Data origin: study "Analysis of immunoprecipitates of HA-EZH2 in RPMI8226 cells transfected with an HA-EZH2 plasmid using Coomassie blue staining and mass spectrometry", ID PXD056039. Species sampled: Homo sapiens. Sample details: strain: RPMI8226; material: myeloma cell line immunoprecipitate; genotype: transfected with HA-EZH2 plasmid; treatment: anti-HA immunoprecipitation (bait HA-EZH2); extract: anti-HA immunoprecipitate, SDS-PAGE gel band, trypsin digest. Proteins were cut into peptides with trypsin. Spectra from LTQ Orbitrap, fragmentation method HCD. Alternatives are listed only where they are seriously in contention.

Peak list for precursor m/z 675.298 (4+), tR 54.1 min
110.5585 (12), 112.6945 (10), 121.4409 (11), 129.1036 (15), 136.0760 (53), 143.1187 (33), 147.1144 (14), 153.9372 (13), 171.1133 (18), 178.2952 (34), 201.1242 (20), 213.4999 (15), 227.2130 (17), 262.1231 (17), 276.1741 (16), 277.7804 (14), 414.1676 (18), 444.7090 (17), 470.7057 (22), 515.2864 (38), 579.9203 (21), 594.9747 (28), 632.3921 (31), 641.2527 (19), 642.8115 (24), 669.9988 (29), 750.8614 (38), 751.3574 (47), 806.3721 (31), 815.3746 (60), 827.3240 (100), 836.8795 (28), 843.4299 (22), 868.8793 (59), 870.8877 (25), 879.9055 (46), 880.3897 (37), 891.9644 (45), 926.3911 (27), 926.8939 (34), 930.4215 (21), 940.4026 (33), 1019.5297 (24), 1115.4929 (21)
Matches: {"TAHN(deam)SEADLEESFNEHELEPSSPK": "80%"}
Precursor neutral mass: 2697.163 Da
Ions assigned: {"129.10": "y1-H2O", "147.11": "y1", "414.17": "b8^2", "470.71": "b9^2", "515.29": "y5", "641.25": "b6", "750.86": "y13^2", "751.36": "y13^2+i", "806.37": "y14-H2O^2", "815.37": "y14^2", "827.32": "b8", "870.89": "y15-H2O^2", "879.91": "y15^2", "940.40": "b9"}